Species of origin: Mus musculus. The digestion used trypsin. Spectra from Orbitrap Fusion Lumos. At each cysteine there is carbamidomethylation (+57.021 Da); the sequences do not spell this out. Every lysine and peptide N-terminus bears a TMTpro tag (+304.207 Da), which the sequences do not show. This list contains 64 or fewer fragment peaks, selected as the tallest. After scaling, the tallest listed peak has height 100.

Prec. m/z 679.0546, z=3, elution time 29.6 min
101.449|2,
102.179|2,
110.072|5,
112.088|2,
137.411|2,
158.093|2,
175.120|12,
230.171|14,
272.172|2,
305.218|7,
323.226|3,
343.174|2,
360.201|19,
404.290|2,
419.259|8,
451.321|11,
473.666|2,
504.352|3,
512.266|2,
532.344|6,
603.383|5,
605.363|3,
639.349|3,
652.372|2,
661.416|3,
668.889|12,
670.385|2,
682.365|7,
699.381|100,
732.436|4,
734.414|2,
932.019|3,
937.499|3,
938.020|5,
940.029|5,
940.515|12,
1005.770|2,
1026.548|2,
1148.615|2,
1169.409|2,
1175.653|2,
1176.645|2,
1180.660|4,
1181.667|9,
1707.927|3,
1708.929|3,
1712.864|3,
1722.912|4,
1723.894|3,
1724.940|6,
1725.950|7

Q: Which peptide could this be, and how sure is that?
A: NIAEGKDPLEGQR, probability 0.99

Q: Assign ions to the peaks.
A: y6 699.381 | y3 360.201 | b7++ 668.889 | y1 175.120 | b1 419.259 | cleaved tag 305.218 | b2 532.344 | b3 603.383 | a2 504.352 | GKD internal 605.363 | y1-NH3 158.093 | y9++ 652.372 | y3-NH3 343.174 | immonium R-NH3 112.088

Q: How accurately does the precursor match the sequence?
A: Compared with the calculated m/z (679.0524), the error amounts to +3.2 ppm.

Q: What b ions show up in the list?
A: b1, b2, b3 and b7.